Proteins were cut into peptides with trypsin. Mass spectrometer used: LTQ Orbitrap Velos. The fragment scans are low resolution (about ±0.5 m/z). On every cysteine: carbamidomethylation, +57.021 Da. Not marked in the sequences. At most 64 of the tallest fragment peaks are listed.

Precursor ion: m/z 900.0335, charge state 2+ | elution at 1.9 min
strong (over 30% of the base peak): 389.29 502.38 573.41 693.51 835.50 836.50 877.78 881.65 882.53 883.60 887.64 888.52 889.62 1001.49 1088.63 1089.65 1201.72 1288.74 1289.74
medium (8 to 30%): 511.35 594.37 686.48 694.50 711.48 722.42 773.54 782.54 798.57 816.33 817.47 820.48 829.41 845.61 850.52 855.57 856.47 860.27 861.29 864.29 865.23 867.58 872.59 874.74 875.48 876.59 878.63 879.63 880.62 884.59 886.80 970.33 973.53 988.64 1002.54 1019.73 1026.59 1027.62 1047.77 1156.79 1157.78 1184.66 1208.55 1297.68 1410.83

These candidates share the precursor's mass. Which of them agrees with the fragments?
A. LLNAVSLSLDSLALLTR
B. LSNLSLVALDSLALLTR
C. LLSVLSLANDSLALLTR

LLNAVSLSLDSLALLTR, choice A. b and y ions matched in the spectrum: 17 for A, 11 for B and 11 for C.

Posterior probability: 99%
Peak labels: 389.29 [y3]; 502.38 [y4]; 573.41 [y5]; 686.48 [y6]; 773.54 [y7]; 888.52 [y8]; 1001.49 [y9]; 1088.63 [y10]; 1201.72 [y11]; 1288.74 [y12]; 511.35 [b5]; 711.48 [b7]; 798.57 [b8]; 1026.59 [b10]; 1297.68 [b13]; 1410.83 [b14]; 1184.66 [y11-17]; 693.51 [b7-18]; 889.62 [y8+i]; 1002.54 [y9+i]; 1089.65 [y10+i]; 1289.74 [y12+i]